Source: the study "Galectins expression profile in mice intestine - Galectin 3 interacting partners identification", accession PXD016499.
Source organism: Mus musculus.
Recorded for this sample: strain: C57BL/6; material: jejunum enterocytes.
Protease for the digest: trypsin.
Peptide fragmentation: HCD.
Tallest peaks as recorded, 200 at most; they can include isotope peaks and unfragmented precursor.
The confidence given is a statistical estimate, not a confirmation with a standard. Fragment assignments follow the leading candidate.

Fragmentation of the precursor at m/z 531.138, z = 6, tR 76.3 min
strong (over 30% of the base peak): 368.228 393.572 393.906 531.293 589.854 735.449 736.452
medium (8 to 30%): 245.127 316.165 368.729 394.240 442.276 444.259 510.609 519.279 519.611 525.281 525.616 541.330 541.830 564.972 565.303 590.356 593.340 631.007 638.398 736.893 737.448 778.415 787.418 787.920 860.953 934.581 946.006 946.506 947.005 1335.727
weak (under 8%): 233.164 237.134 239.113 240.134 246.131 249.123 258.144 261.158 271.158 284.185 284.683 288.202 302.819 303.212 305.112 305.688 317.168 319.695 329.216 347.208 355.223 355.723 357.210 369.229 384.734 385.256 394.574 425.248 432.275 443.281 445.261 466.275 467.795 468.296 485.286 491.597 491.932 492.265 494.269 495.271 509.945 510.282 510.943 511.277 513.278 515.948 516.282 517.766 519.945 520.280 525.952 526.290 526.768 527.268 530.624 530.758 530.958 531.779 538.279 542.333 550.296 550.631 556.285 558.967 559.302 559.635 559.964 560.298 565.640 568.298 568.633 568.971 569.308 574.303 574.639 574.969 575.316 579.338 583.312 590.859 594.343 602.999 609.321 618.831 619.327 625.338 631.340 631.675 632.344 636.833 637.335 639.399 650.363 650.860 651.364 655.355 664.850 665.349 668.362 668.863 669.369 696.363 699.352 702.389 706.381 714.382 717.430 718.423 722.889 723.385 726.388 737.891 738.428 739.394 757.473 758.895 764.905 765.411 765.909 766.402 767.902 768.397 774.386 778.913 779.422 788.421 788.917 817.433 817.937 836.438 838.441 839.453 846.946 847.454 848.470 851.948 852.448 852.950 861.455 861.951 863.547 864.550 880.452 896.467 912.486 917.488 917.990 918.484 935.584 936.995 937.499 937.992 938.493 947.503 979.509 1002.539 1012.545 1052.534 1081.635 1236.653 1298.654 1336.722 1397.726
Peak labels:
- internal-FL-CO, 233.164
- internal-VH, 237.134
- internal-HT, 239.113
- b3-H2O, 240.134
- internal-PF, 245.127
- internal-PF isotope, 246.131
- internal-TF, 249.123
- b3, 258.144
- internal-FL, 261.158
- y2, 288.202
- internal-PFA, 316.165
- internal-PFA isotope, 317.168
- a4, 329.216
- internal-FAK, 347.208
- b4, 357.210
- y7++, 368.228
- y7++ isotope, 368.729
- y7++ 2nd isotope, 369.229
- y3, 385.256
- y11+++, 393.572
- y11+++ isotope, 393.906
- internal-AKPP, 394.240
- y4-NH3, 425.248
- y8++, 432.275
- y4, 442.276
- y4 isotope, 443.281
- internal-PFAK, 444.259
- internal-PFAK isotope, 445.261
- a5, 466.275
- y9++, 467.795
- y9++ isotope, 468.296
- b14+++, 491.597
- b14+++ isotope, 491.932
- b14+++ 2nd isotope, 492.265
- b5, 494.269
- b5 isotope, 495.271
- b10-H2O++, 517.766
- b15+++, 525.281
- b15+++ isotope, 525.616
- b15+++ 2nd isotope, 525.952
- b15+++ 3rd isotope, 526.290
- b10++, 526.768
- b10++ isotope, 527.268
- y10++, 541.330
- y10++ isotope, 541.830
- y10++ 2nd isotope, 542.333
- b16+++, 574.303
- b16+++ isotope, 574.639
- b16+++ 2nd isotope, 574.969
- b11++, 583.312
- y11++, 589.854
- y11++ isotope, 590.356
- y11++ 2nd isotope, 590.859
- b6, 593.340
- b6 isotope, 594.343
- b12++, 618.831
- b12++ isotope, 619.327
- b18+++, 631.007
- b18+++ isotope, 631.340
- b18+++ 2nd isotope, 631.675
- y6, 638.398
- y6 isotope, 639.399
- b13++, 668.362
- b13++ isotope, 668.863
- b13++ 2nd isotope, 669.369
- y7-NH3, 718.423
- y7, 735.449
- y7 isotope, 736.452
- b14++, 736.893
- b15-H2O++, 778.415
- b15-H2O++ isotope, 778.913
- b15-H2O++ 2nd isotope, 779.422
- b15++, 787.418
- b15++ isotope, 787.920
- b15++ 2nd isotope, 788.421
- b15++ 3rd isotope, 788.917
- b16-H2O++, 851.948
- b16-H2O++ isotope, 852.448
- b16-H2O++ 2nd isotope, 852.950
- b16++, 860.953
- b16++ isotope, 861.455
- b16++ 2nd isotope, 861.951
- y8, 863.547
- y8 isotope, 864.550
- b17++, 917.488
- b17++ isotope, 917.990
- b17++ 2nd isotope, 918.484
- y9, 934.581
- y9 isotope, 935.584
- b18-H2O++, 936.995
- b9, 937.499
- b18++, 946.006
- b18++ isotope, 946.506
- b18++ 2nd isotope, 947.005
- b18++ 3rd isotope, 947.503
- b19++, 1002.539
- b10, 1052.534
- y10, 1081.635
- b12, 1236.653
- b13, 1335.727
- b13 isotope, 1336.722
Ranked matches: {"GSLVHVKDTDIAVHTFLGIPFAKPPVGPLR": "near certain"}
Formula: C149H237N39O38
Explained intensity: 73%
Source protein: Pyrethroid hydrolase Ces2e (Ces2e, Q8BK48)
Residues: 43-72
Order taken from the database: G1-L3, K7-T9, P25-V26, L29-R30